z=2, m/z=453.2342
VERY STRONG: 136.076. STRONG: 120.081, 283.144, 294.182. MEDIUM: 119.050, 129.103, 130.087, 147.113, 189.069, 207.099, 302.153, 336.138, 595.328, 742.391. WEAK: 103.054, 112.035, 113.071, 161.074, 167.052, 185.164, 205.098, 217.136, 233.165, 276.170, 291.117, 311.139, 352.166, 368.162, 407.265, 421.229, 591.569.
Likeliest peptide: YFGMIFK
Conf.: 0.99
Formula: C46H64N8O9S
Precursor mass error: +2.4 ppm
Matched intensity: 89%
Cleavages seen: 6 of 6
Protein match: Lipoprotein (TPE_1550, S5ZUZ7)
Precursor neutral mass: 904.454 Da
Stretches of unproven order: none
Assignments: y1+ 147.11, y2+ 294.18, y3+ 407.27, y5+ 595.33, y6+ 742.39, b2+ 311.14, b3+ 368.16, y1-H2O+ 129.10, y1-NH3+ 130.09, y2-H2O+ 276.17, a2+ 283.14, int. GM-CO 161.07, int. GM 189.07, int. FG 205.10, int. GMI 302.15, int. FGM 336.14, F immonium 120.08, Y immonium 136.08

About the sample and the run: Experimental condition: organism: Treponema pedis; material: cell pellet. Protease used: trypsin. Data acquired on Q Exactive.